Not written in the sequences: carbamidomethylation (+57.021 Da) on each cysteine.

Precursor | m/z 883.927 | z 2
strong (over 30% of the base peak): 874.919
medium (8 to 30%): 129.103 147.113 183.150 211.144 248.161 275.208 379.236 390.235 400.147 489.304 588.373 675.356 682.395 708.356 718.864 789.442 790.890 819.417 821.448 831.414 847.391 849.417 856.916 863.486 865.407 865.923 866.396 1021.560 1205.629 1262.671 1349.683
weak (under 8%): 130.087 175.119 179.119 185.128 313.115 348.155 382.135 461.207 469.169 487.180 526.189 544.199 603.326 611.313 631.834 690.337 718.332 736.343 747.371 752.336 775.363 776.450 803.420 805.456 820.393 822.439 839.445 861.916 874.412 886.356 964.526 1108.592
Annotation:
mz,ion
147.113,y1
275.208,y2
390.235,y3
489.304,y4
588.373,y5
776.450,y7
863.486,y8
964.526,y9
1021.560,y10
1108.592,y11
1205.629,y12
603.326,y12^2
1262.671,y13
631.834,y13^2
1349.683,y14
675.356,y14^2
718.864,y15^2
747.371,y16^2
790.890,y17^2
819.417,y18^2
129.103,y1-18
130.087,y1-17
313.115,b4-18
400.147,b5-18
487.180,b6-18
544.199,b7-18
886.356,b11-18
874.919,p-18^2
Rank 1: EGSGSSGPSGTSTSVVDKK - 99%
PTMs: none | Chemical formula: C70H119N21O32 | Calculated monoisotopic mass: 1765.8330 Da | Matched intensity: 55% | Bond coverage: 17 of 18 | Protein's organism: Marchantia polymorpha

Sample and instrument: Material from Marchantia polymorpha was analysed. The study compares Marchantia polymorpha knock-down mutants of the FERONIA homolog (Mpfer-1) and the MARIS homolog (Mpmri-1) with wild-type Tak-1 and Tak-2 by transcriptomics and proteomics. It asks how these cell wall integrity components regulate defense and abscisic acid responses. Conditions of this sample: run type: fraction series; material: thallus with rhizoids; pooled conditions: Tak-1, Tak-2, Mpfer-1, Mpmri-1; extract: strong cation exchange fractionation; fraction: SCX fraction 5. Proteins were cut into peptides with trypsin. Instrument: Q Exactive Plus; fragmentation: HCD.